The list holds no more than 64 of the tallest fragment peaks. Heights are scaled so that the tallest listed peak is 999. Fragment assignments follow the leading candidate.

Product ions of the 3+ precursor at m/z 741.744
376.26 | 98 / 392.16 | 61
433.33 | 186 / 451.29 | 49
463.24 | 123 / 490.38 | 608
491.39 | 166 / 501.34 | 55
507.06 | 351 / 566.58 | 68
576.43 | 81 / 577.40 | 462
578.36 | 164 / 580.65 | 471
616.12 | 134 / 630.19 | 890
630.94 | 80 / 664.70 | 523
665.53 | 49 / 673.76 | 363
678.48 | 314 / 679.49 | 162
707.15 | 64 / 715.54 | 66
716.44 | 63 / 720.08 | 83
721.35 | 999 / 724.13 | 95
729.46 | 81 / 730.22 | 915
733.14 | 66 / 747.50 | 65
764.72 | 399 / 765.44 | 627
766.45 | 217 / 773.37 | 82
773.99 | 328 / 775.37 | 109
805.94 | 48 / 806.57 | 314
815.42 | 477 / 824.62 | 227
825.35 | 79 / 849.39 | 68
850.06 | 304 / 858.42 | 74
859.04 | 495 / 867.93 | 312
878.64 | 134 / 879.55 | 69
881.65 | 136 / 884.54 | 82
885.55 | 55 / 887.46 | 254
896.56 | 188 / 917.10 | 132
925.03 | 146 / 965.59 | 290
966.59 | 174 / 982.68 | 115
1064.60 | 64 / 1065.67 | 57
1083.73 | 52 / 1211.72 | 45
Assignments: 376.26 y1; 433.33 y2; 490.38 y3; 577.40 y4; 678.48 y5; 765.44 y6; 878.64 y7; 965.59 y8; 1064.60 y9; 1211.72 y10; 884.54 b5; 507.06 b6²⁺; 580.65 b7²⁺; 630.19 b8²⁺; 673.76 b9²⁺; 730.22 b10²⁺; 773.37 b11²⁺; 867.93 b13²⁺; 729.46 b4-H2O; 887.46 b14-NH3²⁺ or b14-H2O²⁺; 491.39 y3 isotope; 578.36 y4 isotope; 679.49 y5 isotope; 766.45 y6 isotope; 879.55 y7 isotope; 885.55 b5 isotope; 966.59 y8 isotope
Candidates, best first: {"(+229.16)-QELFHQFVSLSTSGGK(+229.16)": "99%"}
Modified residues: a TMT 6/10/11-plex tag on the N-terminus and a TMT 6/10/11-plex tag on K16; Backbone bonds with an ion: 11 of 15; Source protein: HEAT repeat-containing protein 1 (HEATR1, Q9H583); Protein positions: 457-472; Neutral mass: 2222.210 Da

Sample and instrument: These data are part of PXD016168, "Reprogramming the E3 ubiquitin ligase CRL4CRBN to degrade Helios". Taxon: Homo sapiens. Conditions of this sample: run type: fraction series; strain: Jurkat; material: cells; health: T-cell acute lymphoblastic leukemia cell line; time: 4 hours; tmt channels: vehicle (DMSO) x3, ALV1 1 µM, ALV2 1 µM; fraction: 23. Proteins were proteolysed with trypsin. Data were collected with CID fragmentation on Orbitrap Fusion Lumos. Fragment m/z values are accurate only to about 0.5.